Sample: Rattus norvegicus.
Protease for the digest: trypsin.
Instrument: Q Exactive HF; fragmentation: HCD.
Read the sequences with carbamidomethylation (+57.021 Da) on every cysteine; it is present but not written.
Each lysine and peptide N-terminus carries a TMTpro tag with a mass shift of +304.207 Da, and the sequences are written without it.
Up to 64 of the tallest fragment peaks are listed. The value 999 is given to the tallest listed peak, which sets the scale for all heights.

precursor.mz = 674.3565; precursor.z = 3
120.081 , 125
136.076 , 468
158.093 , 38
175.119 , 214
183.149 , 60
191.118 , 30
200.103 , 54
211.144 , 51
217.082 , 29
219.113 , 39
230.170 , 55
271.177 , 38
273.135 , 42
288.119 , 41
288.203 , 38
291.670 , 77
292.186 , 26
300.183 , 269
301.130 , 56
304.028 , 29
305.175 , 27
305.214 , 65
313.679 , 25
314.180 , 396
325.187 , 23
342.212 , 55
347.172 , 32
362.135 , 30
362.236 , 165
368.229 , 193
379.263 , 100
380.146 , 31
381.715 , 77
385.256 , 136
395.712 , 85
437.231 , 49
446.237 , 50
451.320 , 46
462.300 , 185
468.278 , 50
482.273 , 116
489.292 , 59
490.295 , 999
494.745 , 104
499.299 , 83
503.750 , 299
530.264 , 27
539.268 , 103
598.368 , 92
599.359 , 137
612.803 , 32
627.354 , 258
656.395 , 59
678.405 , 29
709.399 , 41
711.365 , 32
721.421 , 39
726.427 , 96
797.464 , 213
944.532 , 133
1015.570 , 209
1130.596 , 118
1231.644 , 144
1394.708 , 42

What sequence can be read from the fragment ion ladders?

The uncharged mass of the precursor at m/z 674.3565 (3+) is 2020.048 Da.

y ladder from the C-terminus, baseline water + proton = 19.018:
y1 175.119: +156.101 = R
y2 288.203: +113.084 = L/I
y3 385.256: +97.053 = P
y4 499.299: +114.043 = N
y5 598.368: +99.069 = V
y6 726.427: +128.059 = Q
y7 797.464: +71.037 = A
y8 944.532: +147.068 = F
y9 1015.570: +71.038 = A
y10 1130.596: +115.026 = D
y11 1231.644: +101.048 = T
y12 1394.708: +163.064 = Y
From the last y ion up to MH+: 626.35 = a gap that this step does not resolve

b-ion ladder, read starting at the N-terminus, from a single proton (1.007):
b1 362.236: +361.229 = G with the terminal +304.21
b2 490.295: +128.059 = Q
b3 627.354: +137.059 = H

The matching peptide is GQHYTDAFAQVNPLR; 2020.045 Da is its calculated mass. The mass differences alone cannot distinguish L from I.

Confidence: 99%
Annotated peaks: {"imm F": 120.081, "imm Y": 136.076, "y1-NH3+": 158.093, "y1+": 175.119, "int PL-CO": 183.149, "int AF-CO": 191.118, "int AQ": 200.103, "int PL": 211.144, "int TD": 217.082, "int AF": 219.113, "y2-NH3+": 271.177, "int HY-CO": 273.135, "int TDA": 288.119, "y2+": 288.203, "int HY": 301.130, "b3-H2O++": 305.175, "cleaved tag": 305.214, "b3++": 314.180, "int NPL": 325.187, "int FAQ": 347.172, "int YTD-H2O": 362.135, "b1+": 362.236, "y3-NH3+": 368.229, "int YTD": 380.146, "y3+": 385.256, "b4++": 395.712, "b5-H2O++": 437.231, "b5++": 446.237, "a2+": 462.300, "y4-NH3+": 482.273, "b2+": 490.295, "b6-H2O++": 494.745, "y4+": 499.299, "b6++": 503.750, "b7-H2O++": 530.264, "b7++": 539.268, "y5+": 598.368, "a3+": 599.359, "b8++": 612.803, "b3+": 627.354, "y6-NH3+": 709.399, "y6+": 726.427, "y7+": 797.464, "y8+": 944.532, "y9+": 1015.570, "y10+": 1130.596, "y11+": 1231.644, "y12+": 1394.708}